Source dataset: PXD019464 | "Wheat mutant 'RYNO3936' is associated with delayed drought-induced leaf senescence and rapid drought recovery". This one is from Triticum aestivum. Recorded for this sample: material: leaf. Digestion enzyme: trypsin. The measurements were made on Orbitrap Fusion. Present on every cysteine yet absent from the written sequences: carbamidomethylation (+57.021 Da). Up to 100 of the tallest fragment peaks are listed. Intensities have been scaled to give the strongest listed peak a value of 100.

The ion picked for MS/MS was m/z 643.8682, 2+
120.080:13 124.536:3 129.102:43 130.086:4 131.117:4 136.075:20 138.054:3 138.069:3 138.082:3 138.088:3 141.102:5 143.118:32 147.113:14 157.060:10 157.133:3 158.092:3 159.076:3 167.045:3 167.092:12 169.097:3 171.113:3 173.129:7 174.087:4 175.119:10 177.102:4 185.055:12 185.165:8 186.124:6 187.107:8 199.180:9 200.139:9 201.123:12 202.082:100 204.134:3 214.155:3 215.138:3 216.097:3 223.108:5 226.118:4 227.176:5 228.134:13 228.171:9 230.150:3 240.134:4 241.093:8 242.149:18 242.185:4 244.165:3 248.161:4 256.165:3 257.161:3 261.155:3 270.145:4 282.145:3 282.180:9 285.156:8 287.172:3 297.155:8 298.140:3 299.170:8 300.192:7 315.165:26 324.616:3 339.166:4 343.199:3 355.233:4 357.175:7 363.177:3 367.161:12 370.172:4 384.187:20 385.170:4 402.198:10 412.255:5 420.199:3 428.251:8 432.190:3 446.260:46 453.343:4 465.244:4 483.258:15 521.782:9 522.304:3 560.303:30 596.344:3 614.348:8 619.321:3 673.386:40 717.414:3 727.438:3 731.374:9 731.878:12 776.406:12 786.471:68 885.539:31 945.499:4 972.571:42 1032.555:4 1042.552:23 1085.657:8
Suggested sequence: SNLSVIINPTTK 0.99
Chemical formula: C56H99N15O19
Intensity explained: 62%
Observed mass: 1285.722 Da
Peptide ends: one end was not made by the enzyme
Residues whose order the peaks leave open: S1-N2, P9-T10
Interpreted peaks: 147.11 = y1+, 248.16 = y2+, 446.26 = y4+, 560.30 = y5+, 673.39 = y6+, 786.47 = y7+, 885.54 = y8+, 972.57 = y9+, 1085.66 = y10+, 202.08 = b2+, 315.17 = b3+, 402.20 = b4+, 614.35 = b6+, 727.44 = b7+, 129.10 = y1-H2O+, 130.09 = y1-NH3+, 230.15 = y2-H2O+, 428.25 = y4-H2O+, 185.06 = b2-NH3+, 297.16 = b3-H2O+, 298.14 = b3-NH3+, 384.19 = b4-H2O+, 385.17 = b4-NH3+, 483.26 = b5-H2O+, 596.34 = b6-H2O+, 174.09 = a2+, 287.17 = a3+, 169.10 = int. SV-H2O, 173.13 = int. LS-CO, 187.11 = int. SV, 199.18 = int. II-CO, 200.14 = int. NL-CO, 201.12 = int. LS, 227.18 = int. II, 228.13 = int. NL, 282.18 = int. LSV-H2O, 300.19 = int. LSV